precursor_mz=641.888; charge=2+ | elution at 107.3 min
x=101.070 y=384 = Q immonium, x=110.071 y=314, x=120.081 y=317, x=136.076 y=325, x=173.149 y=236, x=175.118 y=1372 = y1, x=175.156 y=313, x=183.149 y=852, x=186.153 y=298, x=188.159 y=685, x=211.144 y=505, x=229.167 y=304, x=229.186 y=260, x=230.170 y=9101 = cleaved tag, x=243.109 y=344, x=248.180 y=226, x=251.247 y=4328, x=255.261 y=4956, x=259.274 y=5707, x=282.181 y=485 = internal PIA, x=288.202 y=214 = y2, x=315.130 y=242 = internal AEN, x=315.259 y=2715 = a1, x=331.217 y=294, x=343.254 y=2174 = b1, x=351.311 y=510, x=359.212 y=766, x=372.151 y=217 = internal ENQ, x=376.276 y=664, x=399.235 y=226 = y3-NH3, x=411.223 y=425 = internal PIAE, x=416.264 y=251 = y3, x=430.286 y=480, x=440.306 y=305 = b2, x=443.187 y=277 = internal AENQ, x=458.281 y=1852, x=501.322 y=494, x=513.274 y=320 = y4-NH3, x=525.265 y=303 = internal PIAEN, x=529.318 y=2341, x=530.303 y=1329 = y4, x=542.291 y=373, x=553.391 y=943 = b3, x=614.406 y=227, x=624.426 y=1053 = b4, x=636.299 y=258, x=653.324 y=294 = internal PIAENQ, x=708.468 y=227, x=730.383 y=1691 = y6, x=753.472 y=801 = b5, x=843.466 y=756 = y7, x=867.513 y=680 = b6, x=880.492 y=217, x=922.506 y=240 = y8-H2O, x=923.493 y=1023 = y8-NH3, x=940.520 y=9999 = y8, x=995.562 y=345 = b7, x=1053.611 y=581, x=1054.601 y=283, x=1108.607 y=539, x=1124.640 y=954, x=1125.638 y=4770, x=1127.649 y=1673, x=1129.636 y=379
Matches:
1. [+229.1629]-LPIAENQIR, probability 0.99
Monoisotopic mass: 1281.7608 Da
Explained intensity: 50%
Backbone bonds with an ion: 8 of 8
From protein: Programmed cell death 6-interacting protein (MGAL_10B068196, A0A8B6D9E3)
Position in protein: 80-88
Measured neutral mass: 1281.761 Da
Order not shown by the fragments: none

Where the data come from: Derived from Mytilus galloprovincialis. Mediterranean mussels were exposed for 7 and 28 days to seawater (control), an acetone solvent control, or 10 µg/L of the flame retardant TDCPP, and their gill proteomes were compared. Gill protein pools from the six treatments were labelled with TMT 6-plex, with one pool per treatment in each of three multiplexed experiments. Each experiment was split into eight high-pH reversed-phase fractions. Sample details: run type: fraction series; material: gills; mixed conditions: control, solvent control (acetone) and TDCPP 10 µg/L at 7 and 28 days; extract: high pH reversed-phase peptide fraction; fraction: fraction 5. enzyme=trypsin. The mass spectrometer used for acquisition was LTQ Orbitrap Elite.